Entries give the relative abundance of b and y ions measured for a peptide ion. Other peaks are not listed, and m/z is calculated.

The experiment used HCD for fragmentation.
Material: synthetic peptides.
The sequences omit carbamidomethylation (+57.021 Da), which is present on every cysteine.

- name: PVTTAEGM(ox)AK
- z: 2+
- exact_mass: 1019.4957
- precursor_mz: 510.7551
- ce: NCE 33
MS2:
147.113: 0.11 (y1)
197.128: 0.91 (b2)
218.150: 0.15 (y2)
298.176: 0.24 (b3)
365.185: 0.11 (y3)
399.224: 0.04 (b4)
422.207: 0.39 (y4)
470.261: 0.05 (b5)
551.249: 0.24 (y5)
622.286: 0.32 (y6)
656.325: 0.01 (b7)
723.334: 0.32 (y7)
824.382: 1.00 (y8)
923.450: 0.20 (y9)

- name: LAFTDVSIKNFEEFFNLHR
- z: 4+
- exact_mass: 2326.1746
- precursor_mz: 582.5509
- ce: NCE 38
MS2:
156.593: 0.03 (y2^2)
175.119: 0.83 (y1)
185.128: 0.80 (b2)
270.156: 0.05 (y4^2)
312.178: 0.56 (y2)
332.197: 0.05 (b3)
343.690: 0.14 (y5^2)
417.224: 0.08 (y6^2)
425.262: 0.51 (y3)
433.245: 0.01 (b4)
481.746: 0.02 (y7^2)
539.305: 0.99 (y4)
546.267: 0.04 (y8^2)
548.271: 0.04 (b5)
619.801: 0.02 (y9^2)
647.340: 0.01 (b6)
676.823: 0.05 (y10^2)
686.373: 1.00 (y5)
734.372: 0.01 (b7)
740.870: 0.31 (y11^2)
797.412: 0.06 (y12^2)
833.442: 0.70 (y6)
840.928: 0.15 (y13^2)
890.462: 0.08 (y14^2)
947.976: 0.07 (y15^2)
962.484: 0.62 (y7)
998.500: 0.05 (y16^2)
1091.527: 0.38 (y8)
1238.595: 0.39 (y9)
1352.638: 0.55 (y10)
1480.733: 0.18 (y11)
1593.817: 0.03 (y12)
1680.849: 0.01 (y13)

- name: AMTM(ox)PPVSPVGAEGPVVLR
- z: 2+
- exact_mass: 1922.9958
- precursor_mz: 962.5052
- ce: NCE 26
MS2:
175.119: 0.03 (y1)
288.203: 0.03 (y2)
304.133: 0.04 (b3)
451.168: 0.10 (b4)
548.221: 0.03 (b5)
640.414: 0.04 (y6)
737.425: 1.00 (y15^2)
744.342: 0.07 (b7)
769.457: 0.02 (y7)
810.943: 0.08 (y16^2)
831.374: 0.08 (b8)
861.466: 0.05 (y17^2)
897.515: 0.05 (y9)
1093.636: 0.18 (y11)
1180.668: 0.12 (y12)
1376.790: 0.07 (y14)
1473.842: 0.20 (y15)

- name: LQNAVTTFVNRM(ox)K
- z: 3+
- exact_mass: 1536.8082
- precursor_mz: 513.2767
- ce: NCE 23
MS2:
242.150: 0.24 (b2)
356.193: 0.02 (b3)
506.766: 0.07 (y8^2)
556.300: 0.09 (y9^2)
591.819: 0.09 (y10^2)
648.840: 1.00 (y11^2)
712.869: 0.20 (y12^2)

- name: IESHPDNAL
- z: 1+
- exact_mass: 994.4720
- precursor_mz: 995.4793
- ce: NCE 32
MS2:
243.134: 0.06 (b2)
317.182: 0.07 (y3)
467.225: 0.77 (b4)
529.262: 1.00 (y5)
666.321: 0.20 (y6)
679.305: 0.19 (b6)
753.353: 0.28 (y7)
793.348: 0.31 (b7)
864.385: 0.33 (b8)
882.395: 0.10 (y8)

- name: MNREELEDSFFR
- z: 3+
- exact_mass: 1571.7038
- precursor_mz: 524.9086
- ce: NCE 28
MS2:
175.119: 0.09 (y1)
235.132: 0.02 (y3^2)
246.091: 0.02 (b2)
266.121: 0.02 (b4^2)
278.648: 0.04 (y4^2)
322.187: 0.29 (y2)
330.642: 0.18 (b5^2)
336.161: 0.02 (y5^2)
387.184: 0.10 (b6^2)
400.682: 0.01 (y6^2)
402.192: 0.04 (b3)
451.705: 0.08 (b7^2)
457.224: 0.02 (y7^2)
469.256: 0.32 (y3)
509.219: 0.09 (b8^2)
531.234: 0.06 (b4)
552.735: 0.02 (b9^2)
556.288: 0.54 (y4)
660.277: 0.70 (b5)
664.318: 0.09 (y10^2)
671.315: 1.00 (y5)
721.339: 0.40 (y11^2)
773.361: 0.42 (b6)
800.357: 0.45 (y6)
902.404: 0.10 (b7)
913.441: 0.06 (y7)
1017.431: 0.03 (b8)
1104.463: 0.02 (b9)

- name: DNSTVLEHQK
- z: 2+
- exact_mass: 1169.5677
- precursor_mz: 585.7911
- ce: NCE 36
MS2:
147.113: 0.11 (y1)
230.077: 1.00 (b2)
275.171: 0.29 (y2)
317.109: 0.14 (b3)
327.682: 0.03 (y5^2)
412.230: 0.81 (y3)
418.157: 0.03 (b4)
427.740: 0.03 (y7^2)
471.256: 0.07 (y8^2)
517.225: 0.02 (b5)
528.278: 0.02 (y9^2)
541.273: 0.42 (y4)
654.357: 0.99 (y5)
753.425: 0.65 (y6)
854.473: 0.38 (y7)
896.411: 0.02 (b8)
941.505: 0.36 (y8)
1024.469: 0.01 (b9)

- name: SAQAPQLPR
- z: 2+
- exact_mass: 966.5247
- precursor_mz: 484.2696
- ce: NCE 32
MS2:
159.076: 0.15 (b2)
175.119: 0.03 (y1)
272.172: 0.12 (y2)
287.135: 0.17 (b3)
305.687: 0.18 (y5^2)
358.172: 0.07 (b4)
385.256: 0.06 (y3)
513.314: 0.05 (y4)
610.367: 1.00 (y5)
681.404: 0.43 (y6)
809.463: 0.15 (y7)

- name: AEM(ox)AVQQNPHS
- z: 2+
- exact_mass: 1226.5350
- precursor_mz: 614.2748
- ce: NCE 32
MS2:
201.087: 0.36 (b2)
243.109: 0.58 (y2)
340.162: 1.00 (y3)
348.122: 0.80 (b3)
419.159: 0.75 (b4)
454.204: 0.34 (y4)
582.263: 0.61 (y5)
710.322: 0.91 (y6)
809.390: 0.85 (y7)
880.427: 0.82 (y8)

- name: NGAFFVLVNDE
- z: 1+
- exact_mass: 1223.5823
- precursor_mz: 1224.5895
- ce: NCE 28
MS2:
172.072: 0.09 (b2)
243.109: 0.52 (b3)
263.087: 0.04 (y2)
377.130: 0.31 (y3)
390.177: 0.63 (b4)
476.199: 0.14 (y4)
537.246: 0.67 (b5)
589.283: 0.28 (y5)
636.314: 1.00 (b6)
688.351: 0.18 (y6)
749.398: 0.69 (b7)
835.420: 0.10 (y7)
848.466: 0.30 (b8)
962.509: 0.03 (b9)
982.488: 0.03 (y8)
1077.536: 0.04 (b10)